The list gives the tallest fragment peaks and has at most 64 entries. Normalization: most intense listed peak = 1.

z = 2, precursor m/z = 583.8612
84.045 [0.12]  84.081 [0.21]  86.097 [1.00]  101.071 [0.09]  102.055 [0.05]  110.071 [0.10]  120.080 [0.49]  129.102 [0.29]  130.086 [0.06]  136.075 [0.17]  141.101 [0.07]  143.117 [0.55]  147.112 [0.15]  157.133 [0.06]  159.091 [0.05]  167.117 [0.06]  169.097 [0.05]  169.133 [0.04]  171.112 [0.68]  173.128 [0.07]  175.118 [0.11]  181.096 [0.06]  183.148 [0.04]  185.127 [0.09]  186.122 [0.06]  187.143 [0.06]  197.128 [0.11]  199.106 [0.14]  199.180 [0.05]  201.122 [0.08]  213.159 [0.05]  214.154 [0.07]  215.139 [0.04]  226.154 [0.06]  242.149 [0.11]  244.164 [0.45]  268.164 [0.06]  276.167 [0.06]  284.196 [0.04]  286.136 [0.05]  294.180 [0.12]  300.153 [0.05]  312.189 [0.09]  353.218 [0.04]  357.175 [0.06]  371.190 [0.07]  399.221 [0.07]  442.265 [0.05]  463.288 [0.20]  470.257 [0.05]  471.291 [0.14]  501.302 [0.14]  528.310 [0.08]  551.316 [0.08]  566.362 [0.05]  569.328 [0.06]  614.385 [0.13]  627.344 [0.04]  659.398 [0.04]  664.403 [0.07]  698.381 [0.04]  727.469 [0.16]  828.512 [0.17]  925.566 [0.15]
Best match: GLAPTLLGSIPK (very high)
Formula: C54H95N13O15
Share of listed intensity explained: 69%
Bond coverage: 8 of 11
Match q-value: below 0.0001
Protein match: Uncharacterized protein (PTTT1_LOCUS45401, A0A8J9SV17)
Organism: Phaeodactylum tricornutum
Stretches of unproven order: G1-L2, G8-I10
Labelled peaks: {"imm(L/I)": 86.097, "b(2)": 171.112, "a(2)": 143.117, "y(2)": 244.164, "y(1)-H2O": 129.102, "imm(K-NH3)": 84.081, "y(9)^2": 463.288, "y(8)": 828.512, "y(7)": 727.469, "y(9)": 925.566, "y(1)": 147.112, "int. PT": 199.106, "y(5)": 501.302, "y(6)": 614.385, "int. PTL-H2O": 294.180, "b(3)": 242.149, "int. TL-H2O": 197.128, "int. LA": 185.127, "int. PTL": 312.189, "int. SI": 201.122, "int. AP-CO": 141.101, "a(3)": 214.154, "int. SI-CO": 173.128, "int. PTLLGS": 569.328, "int. PT-H2O": 181.096, "y(1)-NH3": 130.086, "int. TL-CO": 187.143, "int. LA-CO": 157.133, "y(2)-H2O": 226.154, "int. AP": 169.097, "int. LLG": 284.196, "int. TL": 215.139}

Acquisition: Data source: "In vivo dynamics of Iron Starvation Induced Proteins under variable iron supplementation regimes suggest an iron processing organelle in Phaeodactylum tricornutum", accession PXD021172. This sample is of Phaeodactylum tricornutum origin. The digest was prepared with trypsin. Acquisition was done on Q Exactive Plus.